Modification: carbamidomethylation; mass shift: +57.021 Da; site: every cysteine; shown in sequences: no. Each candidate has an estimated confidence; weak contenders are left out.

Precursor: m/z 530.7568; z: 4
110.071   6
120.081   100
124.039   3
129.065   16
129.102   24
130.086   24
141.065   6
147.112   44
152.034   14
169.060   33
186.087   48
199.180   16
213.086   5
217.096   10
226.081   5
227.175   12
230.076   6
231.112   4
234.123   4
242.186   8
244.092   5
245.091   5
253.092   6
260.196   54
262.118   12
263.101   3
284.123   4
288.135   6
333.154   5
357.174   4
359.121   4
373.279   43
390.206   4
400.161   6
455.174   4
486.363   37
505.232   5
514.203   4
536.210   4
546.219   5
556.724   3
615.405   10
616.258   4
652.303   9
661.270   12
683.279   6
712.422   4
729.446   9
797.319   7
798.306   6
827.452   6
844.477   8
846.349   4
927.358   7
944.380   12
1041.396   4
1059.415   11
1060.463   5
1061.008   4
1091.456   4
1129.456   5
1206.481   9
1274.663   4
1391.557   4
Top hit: GQFNFDHPDAFDNELILK (confidence 0.99)
Molecular formula: C97H138N24O30; Share of listed intensity explained: 77%; Cleavages seen: 11 of 17; Source protein: Uridine-cytidine kinase 2 (UCK2, Q9BZX2); Location: 79-96; Protein's organism: Homo sapiens; Residues the ladder does not order: G1-Q2, N4-H7, P8-A10
Peak identities: {"110.071": "imm. H", "120.081": "imm. F", "129.102": "y1-H2O", "130.086": "y1-NH3", "147.112": "y1", "169.060": "b2-NH3", "186.087": "b2", "199.180": "int(LI-CO)", "213.086": "int(PD)", "226.081": "int(NE-H2O)", "227.175": "int(LI)", "230.076": "int(DN)", "234.123": "int(FN-CO)", "242.186": "y2-H2O", "244.092": "int(NE)", "253.092": "int(DH)", "260.196": "y2", "262.118": "int(FN)", "263.101": "int(FD)", "284.123": "int(PDA)", "333.154": "b3", "357.174": "int(NEL)", "359.121": "int(DNE)", "373.279": "y3", "400.161": "int(FDH)", "486.363": "y4", "514.203": "int(NFDH)", "546.219": "int(PDAFD)", "556.724": "b10-NH3²⁺", "615.405": "y5", "712.422": "y6-NH3", "729.446": "y6", "827.452": "y7-NH3", "844.477": "y7", "846.349": "b7", "1041.396": "b9-NH3", "1129.456": "b10", "1274.663": "y11", "1391.557": "b12"}

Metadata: The sample was taken from Homo sapiens. The digest was prepared with trypsin. Fragmentation: HCD.